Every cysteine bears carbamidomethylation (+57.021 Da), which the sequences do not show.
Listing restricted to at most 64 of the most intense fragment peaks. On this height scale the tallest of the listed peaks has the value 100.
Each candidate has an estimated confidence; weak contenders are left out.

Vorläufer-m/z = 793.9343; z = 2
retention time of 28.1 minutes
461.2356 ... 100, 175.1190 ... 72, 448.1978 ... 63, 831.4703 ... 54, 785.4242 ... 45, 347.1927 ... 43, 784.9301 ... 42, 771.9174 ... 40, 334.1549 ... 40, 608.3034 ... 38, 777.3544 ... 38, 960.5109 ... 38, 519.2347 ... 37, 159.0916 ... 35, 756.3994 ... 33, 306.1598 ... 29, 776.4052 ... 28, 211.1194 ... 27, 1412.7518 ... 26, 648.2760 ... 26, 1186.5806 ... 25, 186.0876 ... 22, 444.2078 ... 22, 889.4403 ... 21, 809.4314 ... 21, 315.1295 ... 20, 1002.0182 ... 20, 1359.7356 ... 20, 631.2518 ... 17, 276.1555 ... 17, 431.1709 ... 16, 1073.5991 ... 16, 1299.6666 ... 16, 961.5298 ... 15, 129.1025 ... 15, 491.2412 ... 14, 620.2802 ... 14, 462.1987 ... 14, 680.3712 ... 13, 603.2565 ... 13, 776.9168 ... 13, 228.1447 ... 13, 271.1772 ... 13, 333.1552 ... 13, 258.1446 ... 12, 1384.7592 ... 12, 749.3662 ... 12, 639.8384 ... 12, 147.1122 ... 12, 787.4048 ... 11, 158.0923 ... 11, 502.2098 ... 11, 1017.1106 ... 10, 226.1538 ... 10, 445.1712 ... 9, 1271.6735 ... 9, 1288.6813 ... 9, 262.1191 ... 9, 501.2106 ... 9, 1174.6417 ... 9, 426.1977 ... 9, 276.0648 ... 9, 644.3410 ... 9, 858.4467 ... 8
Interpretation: ARANTIEGGTSQILR [near certain, 99%]
Molecular formula: C65H115N23O23 | Mass error: +0.3 ppm | Cleavages seen: 9 of 14 | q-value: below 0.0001 | Taxon: Frankia alni | Observed mass: 1585.854 Da | Order not fixed by the main ion series: A1-R2, G8-Q12
Fragment assignments:
  158.09 y1-NH3+
  175.12 y1+
  211.12 b2-NH3+
  228.14 b2+
  271.18 y2-NH3+
  680.37 y13++
  756.40 b7+
  784.93 precursor-H2O++
  785.42 precursor-NH3++
  831.47 y8+
  960.51 y9+
  1073.60 y10+
  1174.64 y11+
  1186.58 b12+
  1271.67 a13+
  1288.68 y12+
  1299.67 b13+
  1359.74 y13+
  1384.76 a14+
  1412.75 b14+

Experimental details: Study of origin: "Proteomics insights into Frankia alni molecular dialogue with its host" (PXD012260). Source species: Frankia alni ACN14a. Proteomic profiling of the nitrogen-fixing actinobacterium Frankia alni ACN14a to define proteins involved in its molecular dialogue with its actinorhizal plant host. Protein digestion was performed with trypsin. Instrument: Q Exactive.